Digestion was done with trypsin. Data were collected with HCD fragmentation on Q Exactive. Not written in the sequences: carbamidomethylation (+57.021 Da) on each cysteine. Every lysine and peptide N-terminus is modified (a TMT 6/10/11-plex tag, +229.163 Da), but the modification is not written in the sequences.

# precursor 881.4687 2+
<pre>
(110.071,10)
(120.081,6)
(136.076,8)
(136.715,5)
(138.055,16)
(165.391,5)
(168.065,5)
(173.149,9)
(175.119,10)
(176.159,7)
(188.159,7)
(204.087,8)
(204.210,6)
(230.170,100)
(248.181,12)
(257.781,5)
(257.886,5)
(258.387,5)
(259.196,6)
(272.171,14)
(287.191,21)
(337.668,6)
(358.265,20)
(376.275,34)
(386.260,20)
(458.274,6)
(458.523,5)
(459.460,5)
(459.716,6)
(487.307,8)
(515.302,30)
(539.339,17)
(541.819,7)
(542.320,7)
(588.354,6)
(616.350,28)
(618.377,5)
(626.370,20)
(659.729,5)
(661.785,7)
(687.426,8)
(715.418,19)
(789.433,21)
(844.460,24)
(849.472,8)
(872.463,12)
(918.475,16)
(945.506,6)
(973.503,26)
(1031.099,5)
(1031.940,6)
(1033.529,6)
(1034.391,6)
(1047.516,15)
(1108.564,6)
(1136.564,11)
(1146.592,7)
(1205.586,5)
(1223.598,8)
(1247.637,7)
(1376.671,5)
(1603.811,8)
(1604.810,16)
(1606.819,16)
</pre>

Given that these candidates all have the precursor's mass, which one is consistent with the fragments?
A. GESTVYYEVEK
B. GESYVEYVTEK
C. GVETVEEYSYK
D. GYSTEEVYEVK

GVETVEEYSYK, labeled C.

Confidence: 99%
Peaks accounted for: 136.076 immonium Y, 230.170 tag ion, 259.196 a_1, 287.191 b_1, 358.265 a_2, 376.275 y_1, 386.260 b_2, 487.307 a_3, 515.302 b_3, 539.339 y_2, 588.354 a_4, 616.350 b_4, 626.370 y_3, 687.426 a_5, 715.418 b_5, 789.433 y_4, 844.460 b_6, 872.463 p-H2O++, 918.475 y_5, 945.506 a_7, 973.503 b_7, 1047.516 y_6, 1108.564 a_8, 1136.564 b_8, 1146.592 y_7, 1205.586 b_9-H2O, 1223.598 b_9, 1247.637 y_8, 1376.671 y_9